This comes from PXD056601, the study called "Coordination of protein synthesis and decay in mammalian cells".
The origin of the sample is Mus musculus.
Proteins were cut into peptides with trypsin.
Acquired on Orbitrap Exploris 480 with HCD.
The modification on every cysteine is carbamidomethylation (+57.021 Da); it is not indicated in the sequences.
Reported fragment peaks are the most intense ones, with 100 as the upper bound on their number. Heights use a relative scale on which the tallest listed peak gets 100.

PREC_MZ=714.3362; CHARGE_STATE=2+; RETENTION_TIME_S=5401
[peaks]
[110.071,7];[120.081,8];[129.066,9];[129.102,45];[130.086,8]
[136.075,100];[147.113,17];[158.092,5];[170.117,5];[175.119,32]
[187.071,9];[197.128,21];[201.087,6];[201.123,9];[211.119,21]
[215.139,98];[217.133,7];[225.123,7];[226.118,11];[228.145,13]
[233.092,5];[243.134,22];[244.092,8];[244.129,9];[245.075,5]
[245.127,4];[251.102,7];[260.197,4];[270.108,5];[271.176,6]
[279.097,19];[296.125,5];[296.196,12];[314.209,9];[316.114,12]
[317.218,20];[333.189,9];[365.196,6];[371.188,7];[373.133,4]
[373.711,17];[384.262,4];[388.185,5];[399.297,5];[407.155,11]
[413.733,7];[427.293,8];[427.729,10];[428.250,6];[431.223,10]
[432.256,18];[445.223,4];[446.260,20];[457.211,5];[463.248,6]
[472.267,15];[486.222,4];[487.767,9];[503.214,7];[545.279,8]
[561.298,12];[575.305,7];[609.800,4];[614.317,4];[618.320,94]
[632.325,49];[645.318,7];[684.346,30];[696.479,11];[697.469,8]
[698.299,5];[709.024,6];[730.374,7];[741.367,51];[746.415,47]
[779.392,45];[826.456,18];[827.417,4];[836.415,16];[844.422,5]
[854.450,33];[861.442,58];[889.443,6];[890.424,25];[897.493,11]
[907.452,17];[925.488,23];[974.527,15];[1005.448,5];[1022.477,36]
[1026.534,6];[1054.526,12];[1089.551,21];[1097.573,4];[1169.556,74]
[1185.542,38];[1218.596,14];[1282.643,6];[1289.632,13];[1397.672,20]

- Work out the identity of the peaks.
  y1 +K (147.113), y2 +L (260.197), y3 +G (317.218), y4 +E (446.260), y5 +E (575.305), y6 +G (632.325), y7 +F (779.392), y8 +Q (907.452), y9 +D (1022.477), y10 +Y (1185.542), b2 +EI (243.134), y1-H2O (129.102), y1-NH3 (130.086), y4-H2O (428.250), y6-H2O (614.317), y8-H2O (889.443), y8-NH3 (890.424), y8-H2O++ (445.223), y9-NH3 (1005.448), b2-H2O (225.123), b3-H2O (388.185), b4-H2O (503.214), a2 (215.139), int(GEE) (316.114), int(GEEG) (373.133), int(YDQ) (407.155), imm F (120.081), imm Y (136.075)

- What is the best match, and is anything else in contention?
  EIYDQFGEEGLK
Chance of being right: 99%
Other contenders: none in contention
Another precursor seems to contribute: ARPFPDGLAEDIDKGEVSAR, charge 3, m/z 715.03; its peaks: y1 (175.119), b2 (228.145), y3 (333.189), y4 (432.256), b4 (472.267), y5 (561.298), y6 (618.320), b6 (684.346), b7 (741.367), y7 (746.415), b8 (854.450), y8 (861.442), b9 (925.488), y9 (974.527), b10 (1054.526), y10 (1089.551), b11 (1169.556), y11 (1218.596), b12 (1282.643), y12 (1289.632), b13 (1397.672)